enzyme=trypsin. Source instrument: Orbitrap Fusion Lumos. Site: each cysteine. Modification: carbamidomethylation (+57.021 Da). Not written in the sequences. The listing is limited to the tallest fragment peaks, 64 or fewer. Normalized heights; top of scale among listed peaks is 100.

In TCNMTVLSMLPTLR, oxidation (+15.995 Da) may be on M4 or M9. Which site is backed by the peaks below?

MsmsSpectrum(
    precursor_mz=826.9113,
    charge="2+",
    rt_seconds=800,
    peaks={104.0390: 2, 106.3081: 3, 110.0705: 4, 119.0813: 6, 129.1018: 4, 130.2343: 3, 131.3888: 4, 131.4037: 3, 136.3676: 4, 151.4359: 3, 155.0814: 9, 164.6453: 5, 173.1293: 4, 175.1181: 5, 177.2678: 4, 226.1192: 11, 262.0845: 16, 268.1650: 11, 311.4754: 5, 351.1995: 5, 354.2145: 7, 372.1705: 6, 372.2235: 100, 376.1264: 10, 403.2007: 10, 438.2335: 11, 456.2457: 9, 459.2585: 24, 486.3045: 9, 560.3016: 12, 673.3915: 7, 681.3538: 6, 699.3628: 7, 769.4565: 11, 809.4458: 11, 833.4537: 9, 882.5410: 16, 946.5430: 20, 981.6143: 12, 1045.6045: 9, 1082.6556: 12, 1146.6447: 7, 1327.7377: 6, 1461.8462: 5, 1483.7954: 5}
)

Take y7 at 833.4537, y8 at 946.5430 and y9 at 1045.6045: this evidence fits M9 and not M4. M9 bears the modification, and the peptide is TCNMTVLSM[Oxidation]LPTLR.

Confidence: secure
Ions assigned: 372.22 = y3-NH3, 946.54 = y8, 882.54 = y8-CH4SO, 262.08 = b2, 1082.66 = y10-CH4SO, 769.46 = y7-CH4SO, 376.13 = b3, 486.30 = y4, 833.45 = y7, 1045.60 = y9, 1146.64 = y10, 1327.74 = y12-CH4SO, 175.12 = y1